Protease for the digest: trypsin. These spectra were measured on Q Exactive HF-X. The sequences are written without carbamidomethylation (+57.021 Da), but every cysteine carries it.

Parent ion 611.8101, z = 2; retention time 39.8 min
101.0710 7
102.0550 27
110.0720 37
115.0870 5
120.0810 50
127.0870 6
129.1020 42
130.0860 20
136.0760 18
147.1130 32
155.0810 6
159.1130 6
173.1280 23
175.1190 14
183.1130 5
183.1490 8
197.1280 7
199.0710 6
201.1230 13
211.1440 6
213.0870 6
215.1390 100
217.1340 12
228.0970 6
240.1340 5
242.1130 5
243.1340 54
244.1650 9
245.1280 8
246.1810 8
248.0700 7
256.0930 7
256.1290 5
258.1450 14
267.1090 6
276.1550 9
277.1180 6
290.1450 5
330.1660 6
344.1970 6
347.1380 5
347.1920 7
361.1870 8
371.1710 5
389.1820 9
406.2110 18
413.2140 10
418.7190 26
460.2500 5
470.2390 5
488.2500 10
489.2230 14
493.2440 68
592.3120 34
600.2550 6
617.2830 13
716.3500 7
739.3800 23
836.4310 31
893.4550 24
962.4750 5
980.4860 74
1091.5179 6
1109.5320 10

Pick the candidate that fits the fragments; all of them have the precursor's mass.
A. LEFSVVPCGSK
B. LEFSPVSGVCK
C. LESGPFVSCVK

Answer: C
Matches among the b and y ions: 4 for A, 5 for B and 13 for C.

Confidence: secure, 99%
Peaks accounted for: 102.0550 = immonium E; 120.0810 = immonium F; 127.0870 = int GP-CO; 129.1020 = y(1)-H2O; 130.0860 = y(1)-NH3; 147.1130 = y(1); 155.0810 = int GP; 215.1390 = a(2); 217.1340 = int PF-CO; 242.1130 = int SGP; 243.1340 = b(2); 245.1280 = int PF; 246.1810 = y(2); 248.0700 = int SC; 330.1660 = b(3); 344.1970 = int PFV; 347.1380 = int VSC; 361.1870 = y(6)-H2O^2+; 389.1820 = y(3)-NH3; 406.2110 = y(3); 418.7190 = y(7)^2+; 493.2440 = y(4); 592.3120 = y(5); 739.3800 = y(6); 836.4310 = y(7); 893.4550 = y(8); 962.4750 = y(9)-H2O; 980.4860 = y(9); 1091.5179 = y(10)-H2O; 1109.5320 = y(10)